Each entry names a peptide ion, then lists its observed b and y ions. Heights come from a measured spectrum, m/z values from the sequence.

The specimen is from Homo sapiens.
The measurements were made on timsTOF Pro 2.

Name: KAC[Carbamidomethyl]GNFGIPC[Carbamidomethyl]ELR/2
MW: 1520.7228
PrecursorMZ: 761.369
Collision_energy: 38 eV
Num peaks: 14
288.203 68 y2
360.170 43 b3
417.191 37 b4
531.234 70 b5
674.329 100 y5
735.324 5 b7
787.413 94 y6
844.435 78 y7
848.408 7 b8
991.503 54 y8
1105.546 49 y9
1162.567 39 y10
1322.598 36 y11
1393.635 14 y12

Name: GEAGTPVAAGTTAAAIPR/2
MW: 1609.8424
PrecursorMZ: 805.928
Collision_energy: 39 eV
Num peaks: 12
385.256 69 y3
416.178 92 b5
598.367 94 y6
612.299 92 b7
683.336 77 b8
800.462 100 y8
857.484 56 y9
928.521 99 y10
999.558 43 y11
1195.679 29 y13
1296.727 45 y14
1353.749 53 y15

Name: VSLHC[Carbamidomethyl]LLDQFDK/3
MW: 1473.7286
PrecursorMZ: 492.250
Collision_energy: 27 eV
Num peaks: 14
262.140 73 y2
409.208 39 y3
437.251 39 b4
537.267 62 y4
588.279 33 y9^2+
597.281 24 b5
652.294 25 y5
688.337 100 y11^2+
710.365 39 b6
765.378 28 y6
878.462 35 y7
1038.492 33 y8
1066.535 9 b9
1175.551 22 y9

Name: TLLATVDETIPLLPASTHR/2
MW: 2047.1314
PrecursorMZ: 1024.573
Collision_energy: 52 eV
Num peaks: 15
328.223 60 b3
500.258 43 y4
500.308 17 b5
599.376 21 b6
668.347 100 y6
714.403 32 b7
781.432 30 y7
894.516 29 y8
944.494 61 b9
991.568 69 y9
1057.578 14 b10
1104.652 19 y10
1154.630 20 b11
1205.700 31 y11
1449.770 30 y13

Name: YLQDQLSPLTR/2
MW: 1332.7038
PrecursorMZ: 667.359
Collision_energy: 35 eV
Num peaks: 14
277.155 44 b2
405.213 35 b3
486.303 47 y4
520.240 28 b4
573.336 100 y5
648.299 12 b5
686.420 32 y6
761.383 20 b6
814.478 20 y7
848.415 14 b7
929.505 26 y8
1057.564 49 y9
1058.552 23 b9
1170.648 16 y10

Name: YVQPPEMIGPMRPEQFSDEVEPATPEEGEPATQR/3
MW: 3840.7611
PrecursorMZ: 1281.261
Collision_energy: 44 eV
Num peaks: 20
391.198 45 b3
557.262 66 y10^2+
572.315 30 y5
607.786 49 y11^2+
691.831 65 y13^2+
756.352 48 y14^2+
758.379 27 y7
845.386 52 b7
950.958 59 b16^2+
958.470 40 b8
1051.987 100 b18^2+
1113.517 71 y10
1116.509 66 b19^2+
1166.043 38 b20^2+
1222.048 40 y22^2+
1230.564 39 b21^2+
1243.585 58 b11
1314.609 44 b23^2+
1382.655 29 y13
1511.697 19 y14

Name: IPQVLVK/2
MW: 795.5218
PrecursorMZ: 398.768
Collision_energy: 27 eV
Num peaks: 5
359.265 100 y3
438.271 56 b4
458.334 54 y4
586.392 43 y5
683.445 52 y6

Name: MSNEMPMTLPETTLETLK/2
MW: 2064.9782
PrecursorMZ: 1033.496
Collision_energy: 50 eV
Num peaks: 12
333.123 51 b3
361.245 62 y3
462.165 100 b4
593.206 100 b5
690.259 43 b6
805.467 21 y7
821.299 65 b7
922.347 56 b8
1031.562 42 y9
1144.646 18 y10
1245.694 24 y11
1473.787 12 y13

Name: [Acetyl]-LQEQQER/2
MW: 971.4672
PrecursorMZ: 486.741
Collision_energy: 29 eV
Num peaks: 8
284.160 75 b2
304.162 22 y2
413.203 22 b3
432.220 52 y3
541.262 16 b4
560.279 53 y4
669.320 25 b5
689.321 100 y5

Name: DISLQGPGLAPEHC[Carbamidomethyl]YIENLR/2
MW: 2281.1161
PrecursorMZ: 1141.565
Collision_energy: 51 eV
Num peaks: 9
402.246 47 y3
531.289 43 y4
557.293 100 b5
614.314 44 b6
807.436 76 y6
881.473 43 b9
967.467 50 y7
1049.563 6 b11
1330.621 41 y10

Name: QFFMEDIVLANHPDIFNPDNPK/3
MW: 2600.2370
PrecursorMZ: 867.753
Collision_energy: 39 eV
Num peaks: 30
244.166 100 y2
276.134 51 b2
358.208 60 y3
423.203 54 b3
554.243 46 b4
570.288 65 y5
578.785 32 y10^2+
647.315 44 y11^2+
683.286 32 b5
684.331 20 y6
704.336 22 y12^2+
739.855 44 y13^2+
796.397 27 y14^2+
798.313 32 b6
831.400 57 y7
845.931 17 y15^2+
902.473 58 y16^2+
944.484 31 y8
959.464 32 b16^2+
959.987 66 y17^2+
1010.465 40 b8
1024.508 47 y18^2+
1059.510 23 y9
1090.028 39 y19^2+
1156.563 34 y10
1163.562 48 y20^2+
1194.586 24 b10
1237.096 36 y21^2+
1293.622 38 y11
1407.665 31 y12

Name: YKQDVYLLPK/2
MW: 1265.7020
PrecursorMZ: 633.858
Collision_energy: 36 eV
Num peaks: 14
244.166 69 y2
357.250 82 y3
420.224 51 b3
470.334 55 y4
535.251 100 b4
633.397 48 y5
634.320 63 b5
732.465 47 y6
797.383 76 b6
847.492 60 y7
910.467 31 b7
975.551 60 y8
1023.551 51 b8
1103.646 19 y9

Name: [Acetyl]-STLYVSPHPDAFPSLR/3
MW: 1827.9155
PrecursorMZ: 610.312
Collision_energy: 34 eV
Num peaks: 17
344.182 17 b3
451.740 41 y8^2+
472.288 29 y4
507.245 28 b4
520.270 20 y9^2+
568.796 33 y10^2+
612.312 41 y11^2+
661.846 32 y12^2+
690.393 65 y6
693.345 23 b6
743.378 100 y13^2+
799.920 33 y14^2+
805.420 26 y7
902.473 68 y8
1039.532 19 y9
1136.585 30 y10
1223.617 13 y11